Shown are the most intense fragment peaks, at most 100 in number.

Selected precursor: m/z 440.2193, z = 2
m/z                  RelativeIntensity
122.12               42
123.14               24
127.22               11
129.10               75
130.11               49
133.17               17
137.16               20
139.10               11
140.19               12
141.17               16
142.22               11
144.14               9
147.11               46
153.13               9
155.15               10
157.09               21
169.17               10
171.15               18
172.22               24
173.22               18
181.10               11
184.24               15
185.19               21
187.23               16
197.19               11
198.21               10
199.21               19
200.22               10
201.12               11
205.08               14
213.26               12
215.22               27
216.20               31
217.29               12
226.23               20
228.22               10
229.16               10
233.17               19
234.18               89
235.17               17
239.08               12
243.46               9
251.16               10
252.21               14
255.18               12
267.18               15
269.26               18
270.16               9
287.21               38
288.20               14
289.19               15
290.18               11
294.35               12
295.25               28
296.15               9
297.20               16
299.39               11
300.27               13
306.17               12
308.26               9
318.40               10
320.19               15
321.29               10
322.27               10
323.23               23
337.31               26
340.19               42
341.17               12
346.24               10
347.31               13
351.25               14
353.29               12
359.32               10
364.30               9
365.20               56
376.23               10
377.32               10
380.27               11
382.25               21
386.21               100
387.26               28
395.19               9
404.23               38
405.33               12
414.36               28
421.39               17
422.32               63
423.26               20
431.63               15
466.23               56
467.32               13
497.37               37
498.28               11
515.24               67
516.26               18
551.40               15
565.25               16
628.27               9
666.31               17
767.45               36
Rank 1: (+42.01)-IMVESMK
Estimated confidence: 0.80
Observed mass: 878.424 Da
Annotated peaks:
* 129.10 = y1-18
* 147.11 = y1
* 287.21 = b2
* 365.20 = y3
* 386.21 = b3
* 387.26 = b3 M+1
* 515.24 = b4
* 516.26 = b4 M+1

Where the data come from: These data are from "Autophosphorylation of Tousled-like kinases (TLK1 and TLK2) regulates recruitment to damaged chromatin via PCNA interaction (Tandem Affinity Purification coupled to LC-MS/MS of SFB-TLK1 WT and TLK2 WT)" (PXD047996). The sample was taken from Homo sapiens. Sample details: strain: HEK293T; material: cell lysate, soluble fraction; genotype: overexpression of SFB-tagged TLK2 wild type; treatment: bait SFB-TLK2; time: 24 hours after transfection; medium: DMEM with 10% fetal bovine serum; extract: tandem affinity purification (streptavidin, S-protein). Instrument for these spectra: Orbitrap Fusion. Fragment tolerance: 0.5 m/z.